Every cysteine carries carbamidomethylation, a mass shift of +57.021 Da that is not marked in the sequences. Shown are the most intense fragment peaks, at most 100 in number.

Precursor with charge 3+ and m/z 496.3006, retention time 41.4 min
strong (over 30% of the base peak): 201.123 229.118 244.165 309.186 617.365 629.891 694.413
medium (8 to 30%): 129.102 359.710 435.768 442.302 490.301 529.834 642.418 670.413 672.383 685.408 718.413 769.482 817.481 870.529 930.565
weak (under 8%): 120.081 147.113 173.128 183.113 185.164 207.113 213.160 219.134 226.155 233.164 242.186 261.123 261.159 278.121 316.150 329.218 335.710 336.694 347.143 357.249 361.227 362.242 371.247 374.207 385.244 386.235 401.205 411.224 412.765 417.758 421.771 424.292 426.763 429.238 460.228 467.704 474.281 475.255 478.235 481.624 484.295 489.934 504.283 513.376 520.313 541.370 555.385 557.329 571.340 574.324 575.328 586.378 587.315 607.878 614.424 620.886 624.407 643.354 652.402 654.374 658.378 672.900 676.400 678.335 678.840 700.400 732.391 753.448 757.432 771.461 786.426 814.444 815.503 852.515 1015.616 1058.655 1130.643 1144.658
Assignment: VESLKLVTPYIPK
Reliability: 0.99
Other candidates: -
Mods: none | Molecular formula: C71H119N15O19 | Calculated monoisotopic mass: 1485.8807 Da | Precursor error: -0.5 ppm | Intensity explained: 82% | Bonds covered: 12 of 12
Matched peaks: 147.113: y1; 244.165: y2; 357.249: y3; 520.313: y4; 617.365: y5; 309.186: y5(2+); 718.413: y6; 359.710: y6(2+); 817.481: y7; 930.565: y8; 1058.655: y9; 529.834: y9(2+); 586.378: y10(2+); 629.891: y11(2+); 694.413: y12(2+); 229.118: b2; 316.150: b3; 429.238: b4; 557.329: b5; 670.413: b6; 335.710: b6(2+); 769.482: b7; 385.244: b7(2+); 870.529: b8; 435.768: b8(2+); 484.295: b9(2+); 1130.643: b10; 129.102: y1-18; 226.155: y2-18; 700.400: y6-18; 620.886: y11-18(2+); 685.408: y12-18(2+); 411.224: b4-18; 652.402: b6-18; 852.515: b8-18; 426.763: b8-18(2+); 201.123: a2; 642.418: a6; 490.301: parent-18(3+); 185.164: LV-28 internal; 213.160: LV internal; 242.186: LK internal; 261.123: PY internal; 329.218: SLK internal; 374.207: PYI internal; 442.302: SLKL internal; 475.255: TPYI internal

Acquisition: Conditions of this sample: run type: standard. The method of fragmentation was HCD. Sample: chemically synthesised peptides.